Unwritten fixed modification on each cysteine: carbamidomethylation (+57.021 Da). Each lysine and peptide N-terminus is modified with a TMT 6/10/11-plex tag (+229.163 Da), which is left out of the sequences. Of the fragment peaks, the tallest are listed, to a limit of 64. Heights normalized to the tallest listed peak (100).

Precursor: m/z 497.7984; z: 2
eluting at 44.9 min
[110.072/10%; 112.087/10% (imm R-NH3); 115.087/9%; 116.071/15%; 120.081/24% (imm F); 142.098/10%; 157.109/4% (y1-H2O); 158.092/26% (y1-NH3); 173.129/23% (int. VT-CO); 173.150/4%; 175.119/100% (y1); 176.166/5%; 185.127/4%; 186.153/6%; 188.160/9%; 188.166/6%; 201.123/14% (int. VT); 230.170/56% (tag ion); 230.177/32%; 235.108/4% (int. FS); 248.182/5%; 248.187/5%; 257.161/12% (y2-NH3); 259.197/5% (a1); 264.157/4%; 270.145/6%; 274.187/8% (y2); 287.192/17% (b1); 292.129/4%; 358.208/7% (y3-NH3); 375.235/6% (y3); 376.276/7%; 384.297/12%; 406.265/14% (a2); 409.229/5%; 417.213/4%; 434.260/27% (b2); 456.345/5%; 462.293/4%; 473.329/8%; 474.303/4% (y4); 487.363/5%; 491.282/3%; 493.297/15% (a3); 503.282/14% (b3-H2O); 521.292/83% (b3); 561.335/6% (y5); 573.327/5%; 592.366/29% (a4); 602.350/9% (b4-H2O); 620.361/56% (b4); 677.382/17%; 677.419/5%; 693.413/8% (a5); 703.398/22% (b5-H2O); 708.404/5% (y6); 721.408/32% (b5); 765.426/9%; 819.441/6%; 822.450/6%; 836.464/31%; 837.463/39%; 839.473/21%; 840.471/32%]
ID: GFSVTVR [confident, 99%]
Modified residues: only the fixed ones
Mass error: +1.2 ppm
Explained intensity: 64%
Bonds covered: 6 of 6
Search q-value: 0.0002
Protein's organism: Homo sapiens
Observed mass: 993.582 Da
Residues the ladder does not order: none

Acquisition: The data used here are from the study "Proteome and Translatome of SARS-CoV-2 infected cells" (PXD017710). The sample material stems from Homo sapiens. Recorded for this sample: run type: fraction series; material: cells; fraction: 6. Peptides were produced with trypsin as the protease. Spectra from Q Exactive HF, fragmentation method HCD.